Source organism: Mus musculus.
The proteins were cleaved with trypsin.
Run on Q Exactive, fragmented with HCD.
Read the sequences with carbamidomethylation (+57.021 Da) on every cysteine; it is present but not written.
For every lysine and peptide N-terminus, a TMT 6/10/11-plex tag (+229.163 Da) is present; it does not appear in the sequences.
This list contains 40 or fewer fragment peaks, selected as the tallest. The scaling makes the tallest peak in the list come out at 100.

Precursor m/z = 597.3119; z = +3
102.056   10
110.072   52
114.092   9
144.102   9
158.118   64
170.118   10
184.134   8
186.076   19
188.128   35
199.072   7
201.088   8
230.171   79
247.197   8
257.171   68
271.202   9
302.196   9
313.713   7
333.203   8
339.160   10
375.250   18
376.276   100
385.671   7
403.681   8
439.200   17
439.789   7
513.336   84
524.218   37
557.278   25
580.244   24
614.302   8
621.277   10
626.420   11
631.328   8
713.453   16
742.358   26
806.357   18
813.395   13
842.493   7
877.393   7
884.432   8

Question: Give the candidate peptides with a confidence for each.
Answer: {"M(ox)EDGQAAESLHK": "confident, 99%"}

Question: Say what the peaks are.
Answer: y1 +K at 376.28, y2 +H at 513.34, y2++ at 257.17, y3 +L at 626.42, y3++ at 313.71, y4 +S at 713.45, y5 +E at 842.49, b3 +M(ox)ED at 621.28, b5 +GQ at 806.36, b6 +A at 877.39, b3-CH4SO at 557.28, b4-CH4SO at 614.30, b5-CH4SO at 742.36, b6-CH4SO at 813.40, b7-CH4SO at 884.43, internal AE at 201.09, immonium E at 102.06, immonium H at 110.07, cleaved tag at 230.17

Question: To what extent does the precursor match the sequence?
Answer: Calculated m/z: 597.3100; error: +3.2 ppm.

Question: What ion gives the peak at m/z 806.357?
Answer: That peak, m/z 806.357, is b5: the first 5 residues (MEDGQ), charge 1+.